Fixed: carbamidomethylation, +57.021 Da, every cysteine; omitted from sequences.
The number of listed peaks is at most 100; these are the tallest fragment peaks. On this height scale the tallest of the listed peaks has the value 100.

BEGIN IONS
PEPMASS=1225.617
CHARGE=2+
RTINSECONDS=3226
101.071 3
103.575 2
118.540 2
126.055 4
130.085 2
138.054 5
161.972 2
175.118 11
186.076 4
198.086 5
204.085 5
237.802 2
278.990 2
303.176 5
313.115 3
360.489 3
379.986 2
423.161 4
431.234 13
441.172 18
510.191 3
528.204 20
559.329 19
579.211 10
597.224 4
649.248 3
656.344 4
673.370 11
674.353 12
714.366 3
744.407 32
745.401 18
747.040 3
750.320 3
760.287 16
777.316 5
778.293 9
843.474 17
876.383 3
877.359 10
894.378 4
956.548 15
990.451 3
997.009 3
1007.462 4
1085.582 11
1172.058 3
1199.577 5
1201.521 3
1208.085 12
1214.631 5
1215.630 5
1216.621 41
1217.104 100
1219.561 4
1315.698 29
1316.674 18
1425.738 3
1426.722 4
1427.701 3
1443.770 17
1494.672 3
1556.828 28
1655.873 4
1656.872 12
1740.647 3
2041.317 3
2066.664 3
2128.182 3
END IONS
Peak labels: 175.118 -> y1 +R | 303.176 -> y2 +Q | 431.234 -> y3 +Q | 559.329 -> y4 +K | 673.370 -> y5 +N | 744.407 -> y6 +A | 843.474 -> y7 +V | 956.548 -> y8 +L | 1085.582 -> y9 +E | 1214.631 -> y10 +E | 1315.698 -> y11 +T | 1443.770 -> y12 +Q | 1556.828 -> y13 +L | 1655.873 -> y14 +V | 997.009 -> y17++ +SSY | 894.378 -> b9 | 1007.462 -> b10 +L | 1494.672 -> b14 | 656.344 -> y5-NH3 | 1425.738 -> y12-H2O | 1426.722 -> y12-NH3 | 313.115 -> b4-NH3 | 441.172 -> b5-NH3 | 528.204 -> b6-NH3 | 777.316 -> b8-H2O | 778.293 -> b8-NH3 | 876.383 -> b9-H2O | 877.359 -> b9-NH3 | 990.451 -> b10-NH3 | 1219.561 -> b12-NH3 | 101.071 -> a1 | 1216.621 -> p-H2O++ | 1217.104 -> p-NH3++ | 1215.630 -> y10 iso1
Suggested sequence: QGGSQSSYVLQTEELVANKQQR 99%
Mods: none
Calculated monoisotopic mass: 2449.2197 Da
Share of listed intensity explained: 72%
Protein match: Semenogelin-1 (SEMG1, P04279)
Position in protein: 187-208
Organism: Homo sapiens
Precursor neutral mass: 2449.219 Da

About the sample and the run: Source species: Homo sapiens. Recorded for this sample: material: ejaculated spermatozoa. Cleaved with trypsin. Which fragmentation method? HCD.